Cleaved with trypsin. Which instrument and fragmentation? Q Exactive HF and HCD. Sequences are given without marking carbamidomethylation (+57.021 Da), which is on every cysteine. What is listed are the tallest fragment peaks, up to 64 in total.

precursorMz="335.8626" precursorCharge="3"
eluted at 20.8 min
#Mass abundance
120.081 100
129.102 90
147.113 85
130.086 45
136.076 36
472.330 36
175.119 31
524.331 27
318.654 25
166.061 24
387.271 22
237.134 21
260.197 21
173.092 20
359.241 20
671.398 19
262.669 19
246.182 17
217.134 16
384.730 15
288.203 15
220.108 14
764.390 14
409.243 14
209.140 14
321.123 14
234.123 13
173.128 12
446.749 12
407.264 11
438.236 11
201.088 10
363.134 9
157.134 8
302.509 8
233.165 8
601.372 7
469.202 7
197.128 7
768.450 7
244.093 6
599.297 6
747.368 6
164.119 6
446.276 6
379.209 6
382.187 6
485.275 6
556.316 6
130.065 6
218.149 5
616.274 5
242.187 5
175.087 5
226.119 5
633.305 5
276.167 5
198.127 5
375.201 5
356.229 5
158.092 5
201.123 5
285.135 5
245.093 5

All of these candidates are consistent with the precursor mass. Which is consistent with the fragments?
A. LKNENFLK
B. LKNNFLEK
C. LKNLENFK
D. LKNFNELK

A
In terms of matched b and y ions, the counts are 8 for A, 5 for B, 5 for C and 6 for D.

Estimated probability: 0.99
Ions assigned: 147.113 y(1), 260.197 y(2), 407.264 y(3), 764.390 y(6), 446.749 y(7)²⁺, 242.187 b(2), 356.229 b(3), 485.275 b(4), 129.102 y(1)-H2O, 130.086 y(1)-NH3, 747.368 y(6)-NH3, 438.236 y(7)-NH3²⁺, 375.201 internal NFL, 120.081 imm. F